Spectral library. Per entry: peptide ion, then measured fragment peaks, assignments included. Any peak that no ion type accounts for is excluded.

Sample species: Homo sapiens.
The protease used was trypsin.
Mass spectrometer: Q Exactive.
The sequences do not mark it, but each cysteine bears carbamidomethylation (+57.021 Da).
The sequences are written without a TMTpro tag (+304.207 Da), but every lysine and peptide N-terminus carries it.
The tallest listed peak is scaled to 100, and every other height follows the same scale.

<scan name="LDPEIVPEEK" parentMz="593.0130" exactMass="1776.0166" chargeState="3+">
<mass>305.214 403.732 418.298 451.319 533.326 580.362 709.404 759.421 806.457 872.503 971.575</mass>
<abundance>12 7 6 36 49 37 9 100 91 54 29</abundance>
<ion>"cleaved tag" "y4 2+" "b1" "y1" "b2" "y2" "y3" "b4" "y4" "b5" "b6"</ion>
</scan>
Confidence in the match: 99%

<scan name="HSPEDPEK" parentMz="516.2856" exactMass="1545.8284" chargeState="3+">
<mass>305.211 378.201 414.277 429.161 435.716 442.272 451.323 501.308 511.294 529.305 562.351 580.356 677.414 755.397 792.440 852.415 870.427</mass>
<abundance>10 3 11 4 9 31 39 4 6 49 3 26 100 8 12 5 36</abundance>
<ion>"cleaved tag" "b4 2+" "a1" "int SPED" "b5 2+" "b1" "y1" "a2" "b2-H2O" "b2" "y2-H2O" "y2" "y3" "b4" "y4" "b5-H2O" "b5"</ion>
</scan>
Confidence in the match: 99%

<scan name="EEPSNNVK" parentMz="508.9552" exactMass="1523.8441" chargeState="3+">
<mass>305.215 434.255 451.318 535.303 545.288 550.387 563.298 647.405 664.430 729.372 747.383 761.447 861.424 975.467</mass>
<abundance>9 15 100 5 5 17 68 5 5 12 15 4 16 14</abundance>
<ion>"cleaved tag" "b1" "y1" "a2" "b2-H2O" "y2" "b2" "y3-NH3" "y3" "b4-H2O" "b4" "y4-NH3" "b5" "b6"</ion>
</scan>
Confidence in the match: 99%

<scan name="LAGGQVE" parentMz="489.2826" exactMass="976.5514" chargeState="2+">
<mass>247.128 305.214 390.303 461.340 546.356 575.383 603.377 703.442 731.436 830.503</mass>
<abundance>25 4 4 2 29 2 26 20 100 8</abundance>
<ion>"y2" "cleaved tag" "a1" "a2" "b3" "a4" "b4" "a5" "b5" "b6"</ion>
</scan>
Confidence in the match: 98%